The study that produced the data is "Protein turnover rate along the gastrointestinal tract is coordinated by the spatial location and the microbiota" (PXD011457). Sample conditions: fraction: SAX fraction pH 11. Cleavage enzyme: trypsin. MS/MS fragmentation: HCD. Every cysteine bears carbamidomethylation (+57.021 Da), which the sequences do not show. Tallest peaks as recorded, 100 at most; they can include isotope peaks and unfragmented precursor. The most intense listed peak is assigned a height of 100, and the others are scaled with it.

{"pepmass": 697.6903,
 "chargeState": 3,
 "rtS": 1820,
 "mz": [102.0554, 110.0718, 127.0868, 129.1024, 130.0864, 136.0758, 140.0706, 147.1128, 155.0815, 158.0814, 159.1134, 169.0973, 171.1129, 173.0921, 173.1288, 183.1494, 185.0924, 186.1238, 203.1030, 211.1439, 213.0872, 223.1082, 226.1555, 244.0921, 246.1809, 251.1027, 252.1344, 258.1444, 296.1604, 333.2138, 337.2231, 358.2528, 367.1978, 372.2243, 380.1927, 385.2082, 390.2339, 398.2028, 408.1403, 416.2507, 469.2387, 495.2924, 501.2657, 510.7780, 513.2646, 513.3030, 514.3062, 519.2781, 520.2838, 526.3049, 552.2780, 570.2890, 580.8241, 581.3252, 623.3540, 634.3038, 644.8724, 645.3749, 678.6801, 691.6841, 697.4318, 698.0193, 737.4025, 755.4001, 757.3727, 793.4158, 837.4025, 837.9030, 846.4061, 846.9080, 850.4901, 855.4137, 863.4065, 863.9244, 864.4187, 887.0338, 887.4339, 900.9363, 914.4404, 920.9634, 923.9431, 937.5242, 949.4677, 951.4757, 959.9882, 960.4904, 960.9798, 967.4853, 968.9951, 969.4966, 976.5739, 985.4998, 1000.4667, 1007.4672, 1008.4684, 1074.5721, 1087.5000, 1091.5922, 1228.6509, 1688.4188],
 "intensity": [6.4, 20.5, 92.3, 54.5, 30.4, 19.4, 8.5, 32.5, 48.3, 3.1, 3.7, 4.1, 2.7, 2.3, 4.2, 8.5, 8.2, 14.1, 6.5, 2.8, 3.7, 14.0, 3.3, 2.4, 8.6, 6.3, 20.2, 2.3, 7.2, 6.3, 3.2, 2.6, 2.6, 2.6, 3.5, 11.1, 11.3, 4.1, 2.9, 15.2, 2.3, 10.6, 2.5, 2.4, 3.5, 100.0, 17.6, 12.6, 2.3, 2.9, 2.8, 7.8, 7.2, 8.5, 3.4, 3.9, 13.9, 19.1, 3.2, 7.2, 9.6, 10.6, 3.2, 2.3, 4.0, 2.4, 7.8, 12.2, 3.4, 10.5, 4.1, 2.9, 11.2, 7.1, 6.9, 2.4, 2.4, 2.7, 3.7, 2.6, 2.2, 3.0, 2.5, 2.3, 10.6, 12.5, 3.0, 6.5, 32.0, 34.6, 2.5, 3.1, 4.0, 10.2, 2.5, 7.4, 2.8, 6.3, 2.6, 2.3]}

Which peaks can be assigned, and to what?
102.0554 immonium E, 110.0718 immonium H, 127.0868 a2+, 129.1024 y1-H2O+, 130.0864 y1-NH3+, 147.1128 y1+, 155.0815 b2+, 183.1494 PL-CO internal, 211.1439 PL internal, 244.0921 QD internal, 246.1809 y2+, 252.1344 b3+, 333.2138 y3+, 372.2243 y4-H2O+, 390.2339 y4+, 501.2657 y5-H2O+, 519.2781 y5+, 520.2838 y5+ iso1, 526.3049 LQQR internal, 634.3038 y6+, 678.6801 y18+++, 691.6841 prec-H2O+++, 737.4025 PLQQRN internal, 855.4137 y15-NH3++, 863.4065 y8+, 863.9244 y15++, 864.4187 y15++ iso1, 914.4404 b17-H2O++, 959.9882 y17-H2O++, 960.4904 y17-H2O++ iso1, 968.9951 y17++, 969.4966 y17++ iso1, 1000.4667 y9+, 1074.5721 b10-NH3+, 1087.5000 y10+, 1091.5922 b10+, 1228.6509 b11+

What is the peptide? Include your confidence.
GPPLQQRNLSHTQDEGSVK
Reliability: 99%
Not ruled out: none